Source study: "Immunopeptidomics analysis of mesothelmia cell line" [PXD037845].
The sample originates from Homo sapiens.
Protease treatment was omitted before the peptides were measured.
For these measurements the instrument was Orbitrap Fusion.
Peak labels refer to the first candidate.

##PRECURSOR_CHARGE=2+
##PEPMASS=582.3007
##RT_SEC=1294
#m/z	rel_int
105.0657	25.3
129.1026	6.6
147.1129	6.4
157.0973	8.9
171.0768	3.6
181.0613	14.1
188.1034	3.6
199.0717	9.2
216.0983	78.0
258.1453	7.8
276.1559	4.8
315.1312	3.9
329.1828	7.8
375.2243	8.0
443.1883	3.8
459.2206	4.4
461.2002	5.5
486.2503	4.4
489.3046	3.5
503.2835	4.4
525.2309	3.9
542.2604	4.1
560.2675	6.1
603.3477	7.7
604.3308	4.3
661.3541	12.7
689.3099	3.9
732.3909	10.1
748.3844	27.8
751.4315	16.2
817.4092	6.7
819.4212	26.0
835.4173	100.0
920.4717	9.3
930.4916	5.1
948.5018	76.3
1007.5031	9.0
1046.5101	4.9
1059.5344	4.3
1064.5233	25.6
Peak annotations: {"147.1129": "y1 +K", "276.1559": "y2 +E", "375.2243": "y3 +V", "503.2835": "y4 +Q", "604.3308": "y5 +T", "661.3541": "y6 +G", "748.3844": "y7 +S", "835.4173": "y8 +S", "948.5018": "y9 +I", "216.0983": "b2 +SQ", "329.1828": "b3 +I", "560.2675": "b6 +SSG", "129.1026": "y1-18", "258.1453": "y2-18", "817.4092": "y8-18", "930.4916": "y9-18", "1059.5344": "y10-17", "199.0717": "b2-17", "542.2604": "b6-18", "188.1034": "a2"}
Hits: {"SQISSGTQVEK": "99%"}
Modifications: none; Theoretical neutral mass: 1162.5830 Da; Explained intensity: 66%; Cleavages seen: 9 of 10; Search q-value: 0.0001; Source protein: Centrosomal P4.1-associated protein (CPAP, Q9HC77); Location: 1081-1091; Taxon: Homo sapiens; Observed mass: 1162.587 Da